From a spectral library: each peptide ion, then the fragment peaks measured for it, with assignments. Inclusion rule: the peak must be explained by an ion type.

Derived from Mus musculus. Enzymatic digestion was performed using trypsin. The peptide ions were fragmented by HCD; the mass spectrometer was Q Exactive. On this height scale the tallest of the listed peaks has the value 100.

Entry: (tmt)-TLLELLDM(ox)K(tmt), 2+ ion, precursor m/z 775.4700
MZ=230.171|INT=93.4 cleaved tag
MZ=303.223|INT=13.9 a_1
MZ=331.218|INT=47.7 b_1
MZ=356.219|INT=1.8 internal LLE
MZ=376.276|INT=29.2 y_1
MZ=416.308|INT=12.0 a_2
MZ=426.290|INT=5.8 b_2-H2O
MZ=444.303|INT=46.3 b_2
MZ=459.314|INT=100.0 y_2-CH4SO
MZ=523.311|INT=9.1 y_2
MZ=529.393|INT=7.6 a_3
MZ=557.387|INT=34.2 b_3
MZ=574.341|INT=22.3 y_3-CH4SO
MZ=638.340|INT=1.3 y_3
MZ=658.439|INT=7.9 a_4
MZ=668.416|INT=1.7 b_4-H2O
MZ=686.429|INT=55.2 b_4
MZ=743.470|INT=58.7 prec-CH4SO²⁺
MZ=771.519|INT=1.6 a_5
MZ=799.514|INT=26.8 b_5
MZ=800.513|INT=26.9 y_5-CH4SO
MZ=864.506|INT=1.2 y_5
MZ=884.597|INT=2.8 a_6
MZ=912.603|INT=12.4 b_6
MZ=929.551|INT=11.6 y_6-CH4SO
MZ=993.548|INT=1.1 y_6
MZ=999.633|INT=1.7 a_7
MZ=1027.625|INT=31.1 b_7
MZ=1042.640|INT=11.3 y_7-CH4SO
MZ=1110.660|INT=3.1 b_8-CH4SO
MZ=1155.717|INT=5.2 y_8-CH4SO
Chance of being right: 0.99

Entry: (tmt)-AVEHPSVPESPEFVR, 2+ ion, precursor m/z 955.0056
MZ=110.072|INT=13.6 imm. H
MZ=120.081|INT=2.7 imm. F
MZ=175.119|INT=20.8 y_1
MZ=227.103|INT=5.5 internal PE
MZ=230.171|INT=66.6 cleaved tag
MZ=235.120|INT=3.5 internal HP
MZ=273.213|INT=26.0 a_1
MZ=301.208|INT=65.9 b_1
MZ=314.135|INT=5.5 internal PES
MZ=372.281|INT=18.8 a_2
MZ=374.171|INT=4.8 internal PEF
MZ=400.277|INT=49.1 b_2
MZ=421.255|INT=12.8 y_3
MZ=501.324|INT=18.2 a_3
MZ=529.319|INT=100.0 b_3
MZ=540.228|INT=3.4 internal PESPE
MZ=630.324|INT=3.2 y_5-NH3
MZ=638.382|INT=25.5 a_4
MZ=647.353|INT=4.1 y_5
MZ=666.376|INT=35.7 b_4
MZ=734.385|INT=24.7 y_6
MZ=832.452|INT=4.3 b_6-H2O
MZ=960.483|INT=24.6 y_8
MZ=1243.633|INT=25.0 y_11
MZ=1380.692|INT=10.3 y_12
MZ=1381.695|INT=10.4 y_12 isotope
Chance of being right: 0.99